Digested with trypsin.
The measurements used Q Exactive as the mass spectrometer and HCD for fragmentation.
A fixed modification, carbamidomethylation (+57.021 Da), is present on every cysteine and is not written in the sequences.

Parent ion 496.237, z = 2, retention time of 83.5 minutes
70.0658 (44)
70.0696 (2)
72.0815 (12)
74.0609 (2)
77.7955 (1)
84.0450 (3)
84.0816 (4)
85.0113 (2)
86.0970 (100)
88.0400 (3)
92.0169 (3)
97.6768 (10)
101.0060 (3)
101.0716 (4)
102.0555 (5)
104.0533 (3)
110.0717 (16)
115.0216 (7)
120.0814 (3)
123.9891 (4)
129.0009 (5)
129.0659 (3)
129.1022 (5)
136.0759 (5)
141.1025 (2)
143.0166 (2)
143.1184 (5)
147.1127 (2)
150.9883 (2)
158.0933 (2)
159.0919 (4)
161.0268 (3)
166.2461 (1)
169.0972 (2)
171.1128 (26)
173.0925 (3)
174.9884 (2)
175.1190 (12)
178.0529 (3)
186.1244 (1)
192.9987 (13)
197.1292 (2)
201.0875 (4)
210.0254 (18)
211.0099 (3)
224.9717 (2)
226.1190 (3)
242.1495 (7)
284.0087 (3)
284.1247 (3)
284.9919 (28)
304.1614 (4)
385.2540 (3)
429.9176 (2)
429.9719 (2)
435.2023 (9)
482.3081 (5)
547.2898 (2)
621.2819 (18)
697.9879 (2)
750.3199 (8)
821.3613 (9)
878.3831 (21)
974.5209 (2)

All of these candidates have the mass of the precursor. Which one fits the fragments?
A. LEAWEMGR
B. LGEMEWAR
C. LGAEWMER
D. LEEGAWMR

Option C: LGAEWMER.

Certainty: very strong, 99%
Peaks accounted for: y1+ = 175.1190, y2+ = 304.1614, y3+ = 435.2023, y4+ = 621.2819, y5+ = 750.3199, y6+ = 821.3613, y7+ = 878.3831, b2+ = 171.1128, b3+ = 242.1495, y1-NH3+ = 158.0933, a2+ = 143.1184, internal GA-CO = 101.0716, internal GA = 129.0659, internal AE-CO = 173.0925, internal AE = 201.0875, immonium E-H2O = 84.0450, immonium L/I = 86.0970, immonium E = 102.0555, immonium M = 104.0533, immonium W = 159.0919